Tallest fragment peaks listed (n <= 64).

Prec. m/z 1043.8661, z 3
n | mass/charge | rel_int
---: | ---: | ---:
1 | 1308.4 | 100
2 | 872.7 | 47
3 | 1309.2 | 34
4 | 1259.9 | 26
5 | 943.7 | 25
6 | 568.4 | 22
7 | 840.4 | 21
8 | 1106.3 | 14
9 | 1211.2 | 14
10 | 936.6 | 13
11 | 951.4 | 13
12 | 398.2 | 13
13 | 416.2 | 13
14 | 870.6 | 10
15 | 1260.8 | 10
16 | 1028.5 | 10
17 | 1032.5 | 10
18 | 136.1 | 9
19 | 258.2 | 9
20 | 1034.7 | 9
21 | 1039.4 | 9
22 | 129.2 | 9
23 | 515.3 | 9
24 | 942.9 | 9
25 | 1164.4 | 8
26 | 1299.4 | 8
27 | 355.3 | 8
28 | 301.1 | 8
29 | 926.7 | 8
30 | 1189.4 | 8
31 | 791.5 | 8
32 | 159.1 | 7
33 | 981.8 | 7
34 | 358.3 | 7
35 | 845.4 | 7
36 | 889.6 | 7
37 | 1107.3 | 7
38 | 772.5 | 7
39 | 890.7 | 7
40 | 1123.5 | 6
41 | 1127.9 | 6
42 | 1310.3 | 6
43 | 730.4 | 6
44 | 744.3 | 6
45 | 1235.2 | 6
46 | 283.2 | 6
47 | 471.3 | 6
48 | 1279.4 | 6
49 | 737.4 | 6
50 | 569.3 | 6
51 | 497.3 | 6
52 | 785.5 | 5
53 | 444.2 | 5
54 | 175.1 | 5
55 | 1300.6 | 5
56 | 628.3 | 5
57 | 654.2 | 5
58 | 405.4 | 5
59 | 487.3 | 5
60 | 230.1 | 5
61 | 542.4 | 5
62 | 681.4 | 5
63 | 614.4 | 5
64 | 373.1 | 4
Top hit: SAAADVPPPLPNKPPPEDYYEEALPLGPGK, probability 99%
Modifications: none
Molecular formula: C144H217N33O45
Theoretical neutral mass: 3128.5706 Da
Explained intensity: 51%
Cleavages seen: 11 of 29
Protein match: Actin filament-associated protein 1-like 1 (Afap1l1, Q8BZI0)
Residues: 108-137
Protein's organism: Mus musculus
Observed mass: 3128.576 Da
What each peak is:
- 1308.4: y24++
- 872.7: y24+++
- 1259.9: y23++
- 568.4: y6
- 840.4: y23+++ or b17++
- 1106.3: y20++
- 1211.2: y22++
- 936.6: y17++
- 398.2: b5-H2O
- 416.2: b5
- 136.1: imm. Y
- 258.2: b6++
- 129.2: y1-H2O
- 515.3: b6
- 159.1: b2
- 358.3: y4
- 471.3: y5
- 569.3: y6 isotope
- 497.3: b6-H2O
- 230.1: b3

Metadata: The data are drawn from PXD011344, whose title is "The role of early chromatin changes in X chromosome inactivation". This sample is of Mus musculus origin. The study examines the order of chromatin and transcription changes during X chromosome loss of activity, induced by doxycycline-driven Xist expression in female mouse embryonic stem cells. To find HDAC3 interaction partners, anti-FLAG immunoprecipitations from endogenously 3xFLAG-tagged HDAC3 cells were compared with untagged parental cells by label-free mass spectrometry, in five replicates each. The protease used was trypsin. MS2 spectra: HCD, acquired on Orbitrap Fusion. Fragment m/z values are accurate only to about 0.5.